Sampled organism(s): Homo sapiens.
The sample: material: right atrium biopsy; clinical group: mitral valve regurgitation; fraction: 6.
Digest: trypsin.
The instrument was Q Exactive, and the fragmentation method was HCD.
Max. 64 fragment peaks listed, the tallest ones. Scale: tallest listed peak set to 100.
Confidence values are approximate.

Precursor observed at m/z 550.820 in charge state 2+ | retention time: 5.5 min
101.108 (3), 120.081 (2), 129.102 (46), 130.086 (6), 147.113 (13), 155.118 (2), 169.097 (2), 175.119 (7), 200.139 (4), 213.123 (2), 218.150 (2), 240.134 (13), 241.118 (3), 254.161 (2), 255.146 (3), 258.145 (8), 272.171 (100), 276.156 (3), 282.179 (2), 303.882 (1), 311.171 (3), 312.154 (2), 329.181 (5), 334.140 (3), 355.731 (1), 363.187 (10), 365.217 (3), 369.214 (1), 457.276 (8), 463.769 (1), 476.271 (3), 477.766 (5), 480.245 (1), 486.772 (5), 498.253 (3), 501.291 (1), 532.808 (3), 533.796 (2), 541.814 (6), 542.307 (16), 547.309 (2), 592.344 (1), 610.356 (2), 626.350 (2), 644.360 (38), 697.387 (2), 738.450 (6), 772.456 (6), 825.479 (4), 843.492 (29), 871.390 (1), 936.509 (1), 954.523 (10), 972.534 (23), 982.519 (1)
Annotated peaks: 147.113 = y1, 276.156 = y2, 363.187 = y3, 476.271 = y4, 547.309 = y5, 644.360 = y6, 772.456 = y7, 843.492 = y8, 972.534 = y9, 486.772 = y9^2+, 258.145 = b2, 329.181 = b3, 457.276 = b4, 738.450 = b7, 825.479 = b8, 954.523 = b9, 477.766 = b9^2+, 129.102 = y1-18, 130.086 = y1-17, 626.350 = y6-18, 240.134 = b2-18, 241.118 = b2-17, 311.171 = b3-18, 312.154 = b3-17, 936.509 = b9-18, 101.108 = a1, 541.814 = precursor-18^2+, 542.307 = precursor-17^2+, 169.097 = int. PA, 200.139 = int. AK, 282.179 = int. PAI, 369.214 = int. PAIS, 498.253 = int. PAISE
Interpretation: KEAKPAISEK - 0.99
Modified residues: none
Formula: C48H85N13O16
Explained intensity: 67%
Cleavages seen: 9 of 9
Species: Homo sapiens
Observed mass: 1099.625 Da